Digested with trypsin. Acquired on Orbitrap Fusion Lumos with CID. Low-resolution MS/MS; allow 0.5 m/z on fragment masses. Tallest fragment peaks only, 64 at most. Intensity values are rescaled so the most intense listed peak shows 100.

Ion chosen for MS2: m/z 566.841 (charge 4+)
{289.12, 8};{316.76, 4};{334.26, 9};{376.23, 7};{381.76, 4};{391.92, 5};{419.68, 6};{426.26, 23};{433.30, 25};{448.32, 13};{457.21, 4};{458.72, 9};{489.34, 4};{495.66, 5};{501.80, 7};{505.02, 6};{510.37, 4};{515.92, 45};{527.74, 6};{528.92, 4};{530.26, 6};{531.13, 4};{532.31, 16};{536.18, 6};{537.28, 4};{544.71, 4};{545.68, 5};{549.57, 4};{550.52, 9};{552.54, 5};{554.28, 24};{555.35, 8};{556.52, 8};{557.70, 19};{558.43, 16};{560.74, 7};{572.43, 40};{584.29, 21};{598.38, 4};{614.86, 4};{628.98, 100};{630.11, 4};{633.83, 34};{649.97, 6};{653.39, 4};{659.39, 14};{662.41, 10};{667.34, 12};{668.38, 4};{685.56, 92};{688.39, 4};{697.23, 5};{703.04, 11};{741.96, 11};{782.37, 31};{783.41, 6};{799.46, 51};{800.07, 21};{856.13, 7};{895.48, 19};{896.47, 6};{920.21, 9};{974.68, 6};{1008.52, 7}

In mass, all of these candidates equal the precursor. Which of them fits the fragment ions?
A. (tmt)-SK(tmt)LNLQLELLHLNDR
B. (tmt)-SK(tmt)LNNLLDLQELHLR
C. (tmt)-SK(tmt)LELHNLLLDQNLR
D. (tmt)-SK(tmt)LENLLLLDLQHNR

Result: D, (tmt)-SK(tmt)LENLLLLDLQHNR. Matching b and y ions: 7 for A, 10 for B, 10 for C and 26 for D.

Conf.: 0.99
Interpreted peaks: y2 289.12, y5++ 334.26, y3 426.26, y7++ 448.32, b4++ 458.72, y8++ 505.02, b5++ 515.92, y4 554.28, y4 isotope 555.35, b6++ 572.43, b7++ 628.98, b13+++ 659.39, y5 667.34, y5 isotope 668.38, b8++ 685.56, b9++ 741.96, y6 782.37, y6 isotope 783.41, b10++ 799.46, b11++ 856.13, y7 895.48, y7 isotope 896.47, b12++ 920.21, y14++ 974.68, y8 1008.52